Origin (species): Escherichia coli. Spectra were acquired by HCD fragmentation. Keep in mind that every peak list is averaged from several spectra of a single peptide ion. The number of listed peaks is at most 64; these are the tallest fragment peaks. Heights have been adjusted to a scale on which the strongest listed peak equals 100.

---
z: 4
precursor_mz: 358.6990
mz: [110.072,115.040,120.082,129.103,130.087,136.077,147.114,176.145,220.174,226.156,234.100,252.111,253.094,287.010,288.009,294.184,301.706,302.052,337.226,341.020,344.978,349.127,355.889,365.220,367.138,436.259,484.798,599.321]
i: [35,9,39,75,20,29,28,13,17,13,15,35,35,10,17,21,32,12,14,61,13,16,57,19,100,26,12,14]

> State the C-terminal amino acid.
Lysine, symbol K.

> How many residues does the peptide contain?
It has 13 residues.

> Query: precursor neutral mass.
1430.767 Da, where the mass equals 4 times (m/z − 1.00728).

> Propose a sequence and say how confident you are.
GGHDPKKIYAAFK (prob. 99%)

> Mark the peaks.
b4 367.138 | y1-H2O 129.103 | y9^3 355.889 | immonium F 120.082 | int HD 253.094 | b3 252.111 | immonium H 110.072 | immonium Y 136.077 | y1 147.114 | y4 436.259 | y2 294.184 | y1-NH3 130.087 | y3 365.220 | b4-H2O 349.127 | b3-H2O 234.100 | y5 599.321 | int PK 226.156 | y8^2 484.798